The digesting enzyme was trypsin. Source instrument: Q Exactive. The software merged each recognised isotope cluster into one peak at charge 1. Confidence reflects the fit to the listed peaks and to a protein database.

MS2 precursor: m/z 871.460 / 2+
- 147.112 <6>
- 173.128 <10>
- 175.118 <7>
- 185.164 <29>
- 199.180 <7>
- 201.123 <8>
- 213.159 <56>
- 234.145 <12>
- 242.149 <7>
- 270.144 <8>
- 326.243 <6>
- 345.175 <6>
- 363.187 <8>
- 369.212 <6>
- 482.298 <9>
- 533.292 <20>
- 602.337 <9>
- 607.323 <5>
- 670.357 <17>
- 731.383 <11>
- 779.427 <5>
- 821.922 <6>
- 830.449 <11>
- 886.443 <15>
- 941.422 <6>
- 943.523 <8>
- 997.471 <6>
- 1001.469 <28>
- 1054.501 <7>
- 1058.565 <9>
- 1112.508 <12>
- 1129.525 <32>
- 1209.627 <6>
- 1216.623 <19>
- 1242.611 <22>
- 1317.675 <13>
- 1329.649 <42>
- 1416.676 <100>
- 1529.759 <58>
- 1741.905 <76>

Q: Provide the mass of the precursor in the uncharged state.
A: Neutral mass = 2 × (m/z − 1.00728) = 1740.905 Da.

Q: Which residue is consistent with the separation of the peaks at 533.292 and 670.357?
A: A residue mass of 137.059, that of histidine (H), matches the observed gap of 137.065.

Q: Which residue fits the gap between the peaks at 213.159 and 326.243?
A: Observed difference: 113.084. Matching residue: leucine or isoleucine (L/I). Residue mass: 113.084.

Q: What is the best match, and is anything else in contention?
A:
1. VLISSLQDCLHGIESK, secure, 99%

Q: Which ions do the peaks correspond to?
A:
147.112	y1
234.145	y2
363.187	y3
533.292	y5
670.357	y6
886.443	y8
1001.469	y9
1129.525	y10
1242.611	y11
1329.649	y12
1416.676	y13
1529.759	y14
821.922	y15²⁺
213.159	b2
326.243	b3
1209.627	b11
345.175	y3-H2O
1112.508	y10-NH3
482.298	b5-H2O
185.164	a2
1741.905	parent
173.128	int. IS-CO
201.123	int. IS
242.149	int. LQ

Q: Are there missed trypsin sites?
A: No missed cleavages.

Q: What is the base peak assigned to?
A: m/z 1416.676: y13, the last 13 residues (SSLQDCLHGIESK), charge 1+.